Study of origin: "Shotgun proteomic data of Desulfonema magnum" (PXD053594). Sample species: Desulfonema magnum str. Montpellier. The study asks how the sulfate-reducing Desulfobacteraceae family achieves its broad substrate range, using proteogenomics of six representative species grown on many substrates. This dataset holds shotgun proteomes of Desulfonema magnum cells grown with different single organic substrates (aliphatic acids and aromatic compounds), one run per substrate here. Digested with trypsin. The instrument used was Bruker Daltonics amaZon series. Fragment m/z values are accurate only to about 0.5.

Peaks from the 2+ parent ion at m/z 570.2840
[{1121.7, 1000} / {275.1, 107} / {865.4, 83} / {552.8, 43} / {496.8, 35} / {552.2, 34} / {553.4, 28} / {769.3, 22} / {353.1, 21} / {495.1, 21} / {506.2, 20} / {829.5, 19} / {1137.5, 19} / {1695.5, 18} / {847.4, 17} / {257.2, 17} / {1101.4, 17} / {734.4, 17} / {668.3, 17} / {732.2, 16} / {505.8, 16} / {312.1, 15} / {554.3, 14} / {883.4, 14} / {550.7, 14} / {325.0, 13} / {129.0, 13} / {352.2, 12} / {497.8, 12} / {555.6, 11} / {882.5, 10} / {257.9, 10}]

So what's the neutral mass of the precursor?
1138.553 Da, which is the difference m/z − 1.00728 multiplied by 2.

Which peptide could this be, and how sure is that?
EQITDYDKK (99%)

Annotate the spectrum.
275.1 -> y2 | 769.3 -> y6 | 506.2 -> y8(2+) | 865.4 -> b7 | 129.0 -> y1-H2O | 257.2 -> y2-H2O | 496.8 -> y8-H2O(2+) | 353.1 -> b3-H2O